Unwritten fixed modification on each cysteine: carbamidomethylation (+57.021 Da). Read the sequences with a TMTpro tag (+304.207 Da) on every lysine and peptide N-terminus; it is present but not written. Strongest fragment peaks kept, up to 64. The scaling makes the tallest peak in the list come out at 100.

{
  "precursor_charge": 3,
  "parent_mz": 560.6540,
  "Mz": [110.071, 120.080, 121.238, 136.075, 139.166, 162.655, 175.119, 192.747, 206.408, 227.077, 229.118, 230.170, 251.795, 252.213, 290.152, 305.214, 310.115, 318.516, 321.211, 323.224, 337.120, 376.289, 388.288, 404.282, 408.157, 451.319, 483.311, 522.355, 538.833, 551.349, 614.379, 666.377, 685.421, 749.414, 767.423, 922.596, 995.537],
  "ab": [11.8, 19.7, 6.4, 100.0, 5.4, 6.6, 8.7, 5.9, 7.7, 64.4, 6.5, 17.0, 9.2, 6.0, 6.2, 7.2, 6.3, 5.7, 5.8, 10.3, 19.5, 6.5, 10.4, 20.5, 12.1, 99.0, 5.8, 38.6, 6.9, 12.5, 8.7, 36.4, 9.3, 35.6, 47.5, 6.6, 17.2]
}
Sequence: VFDTVEYAK
Confidence: 99%
Calculated monoisotopic mass: 1678.9427 Da
Precursor mass error: -1.5 ppm
Bonds covered: 7 of 8
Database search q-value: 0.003
Order not fixed by the main ion series: V5-E6
Interpreted peaks: 120.080 = immonium F, 136.075 = immonium Y, 229.118 = int(VE), 305.214 = intact tag, 376.289 = a1, 404.282 = b1, 451.319 = y1, 522.355 = y2, 551.349 = b2, 666.377 = b3, 685.421 = y3, 749.414 = b4-H2O, 767.423 = b4, 995.537 = b6

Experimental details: The peptides come from proteins digested with trypsin. Tandem mass spectra were obtained on Orbitrap Exploris 480. Peaks come from MaxQuant's processed lists, in which most multiply charged fragments are given as 1+.